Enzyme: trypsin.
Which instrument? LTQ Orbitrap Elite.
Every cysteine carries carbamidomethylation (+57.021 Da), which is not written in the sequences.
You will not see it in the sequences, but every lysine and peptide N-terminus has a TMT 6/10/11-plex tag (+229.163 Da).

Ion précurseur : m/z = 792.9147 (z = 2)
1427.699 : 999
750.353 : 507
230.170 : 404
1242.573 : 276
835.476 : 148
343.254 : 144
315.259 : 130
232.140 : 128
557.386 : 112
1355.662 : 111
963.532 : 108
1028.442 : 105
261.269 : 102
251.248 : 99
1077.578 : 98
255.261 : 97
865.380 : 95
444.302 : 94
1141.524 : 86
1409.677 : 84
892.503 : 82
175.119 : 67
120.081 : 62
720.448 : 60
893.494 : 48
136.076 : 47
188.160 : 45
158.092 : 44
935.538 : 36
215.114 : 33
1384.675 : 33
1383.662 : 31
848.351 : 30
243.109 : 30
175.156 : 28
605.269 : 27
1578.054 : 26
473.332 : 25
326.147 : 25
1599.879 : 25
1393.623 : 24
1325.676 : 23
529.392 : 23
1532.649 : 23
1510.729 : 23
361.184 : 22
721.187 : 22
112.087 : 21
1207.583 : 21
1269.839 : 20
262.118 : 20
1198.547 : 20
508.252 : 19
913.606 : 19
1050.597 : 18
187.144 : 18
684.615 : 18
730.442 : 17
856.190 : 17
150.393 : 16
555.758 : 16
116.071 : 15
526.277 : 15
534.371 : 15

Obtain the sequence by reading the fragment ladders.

For the precursor at m/z 792.9147 in charge state 2+, the neutral mass is 1583.815 Da.

The y series is read from the C-terminus and starts from water plus a proton (19.018):
y1 175.119: +156.101 = R
y2 232.140: +57.021 = G
y3 361.184: +129.044 = E
y4 508.252: +147.068 = F
y? 750.353: +242.101 = a gap, perhaps N + Q
y? 865.380: +115.027 = D
y? 1028.442: +163.062 = Y
y? 1141.524: +113.082 = L/I
y? 1242.573: +101.049 = T
Delta mass, final y ion to intact peptide (MH+): 342.25 = L/I with the terminal +229.16

b ions in order from the N-terminus, measured from a proton (1.007):
b1 343.254: +342.247 = L/I with the terminal +229.16
b2 444.302: +101.048 = T
b3 557.386: +113.084 = L/I
b4 720.448: +163.062 = Y
b5 835.476: +115.028 = D
b6 892.503: +57.027 = G
b7 963.532: +71.029 = A
b8 1077.578: +114.046 = N

The assignment is ITLYDGANFEGR, and calculation gives its mass as 1583.815 Da. Caveat: nothing in these steps tells L from I.

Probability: 99%
Explained peaks:
750.353 → y7
230.170 → tag ion
1242.573 → y11
835.476 → b5
343.254 → b1
315.259 → a1
232.140 → y2
557.386 → b3
963.532 → b7
1028.442 → y9
1077.578 → b8
865.380 → y8
444.302 → b2
1141.524 → y10
892.503 → b6
175.119 → y1
120.081 → immonium F
720.448 → b4
136.076 → immonium Y
158.092 → y1-NH3
935.538 → a7
215.114 → y2-NH3
848.351 → y8-NH3
243.109 → GAN internal
605.269 → y5-NH3
529.392 → a3
361.184 → y3
112.087 → immonium R-NH3
262.118 → NF internal
508.252 → y4